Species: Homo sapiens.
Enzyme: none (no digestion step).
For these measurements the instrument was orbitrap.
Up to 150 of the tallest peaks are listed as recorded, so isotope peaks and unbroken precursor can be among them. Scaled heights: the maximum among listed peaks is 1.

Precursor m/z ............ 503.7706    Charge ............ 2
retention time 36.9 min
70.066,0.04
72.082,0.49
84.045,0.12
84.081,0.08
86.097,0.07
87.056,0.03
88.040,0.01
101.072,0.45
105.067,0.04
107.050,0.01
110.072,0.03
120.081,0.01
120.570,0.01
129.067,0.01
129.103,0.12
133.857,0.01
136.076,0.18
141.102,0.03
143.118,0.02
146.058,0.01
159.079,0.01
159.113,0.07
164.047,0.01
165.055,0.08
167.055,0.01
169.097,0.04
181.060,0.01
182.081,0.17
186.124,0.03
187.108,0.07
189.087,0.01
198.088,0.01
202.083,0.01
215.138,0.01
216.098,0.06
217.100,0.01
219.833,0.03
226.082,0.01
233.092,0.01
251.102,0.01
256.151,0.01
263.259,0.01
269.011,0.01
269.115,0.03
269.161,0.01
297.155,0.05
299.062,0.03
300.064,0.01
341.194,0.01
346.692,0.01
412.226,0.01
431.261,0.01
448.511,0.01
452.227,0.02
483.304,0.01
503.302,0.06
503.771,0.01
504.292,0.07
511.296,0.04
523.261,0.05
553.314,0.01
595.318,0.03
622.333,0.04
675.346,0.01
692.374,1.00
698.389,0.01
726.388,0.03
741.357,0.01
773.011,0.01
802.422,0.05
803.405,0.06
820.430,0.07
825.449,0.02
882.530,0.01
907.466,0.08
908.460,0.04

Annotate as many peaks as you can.
70.066 imm. P, 72.082 imm. V, 84.045 imm. Q-NH3, 101.072 imm. Q, 136.076 imm. Y, 159.113 a2, 169.097 b2-H2O, 182.081 y1, 187.108 b2, 198.088 int SQ-H2O, 216.098 int SQ, 217.100 int SQ iso1, 297.155 b3-H2O, 341.194 int PSR, 346.692 y6++, 412.226 b4, 503.771 parent++, 511.296 int PSRAV, 595.318 y5, 675.346 y6-NH3, 692.374 y6, 726.388 b7, 802.422 y7-H2O, 803.405 y7-NH3, 820.430 y7, 825.449 b8, 907.466 y8

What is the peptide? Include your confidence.
VSQPSRAVY [confident]

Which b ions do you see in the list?
b2, b4, b7 and b8.

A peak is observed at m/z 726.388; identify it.
m/z 726.388 corresponds to b7, i.e. the first 7 residues (VSQPSRA), charge 1+.

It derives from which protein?
Glutathione S-transferase theta-2B (GSTT2B, P0CG30), residues 10 to 18; the same sequence is also encoded elsewhere (other genes: 1).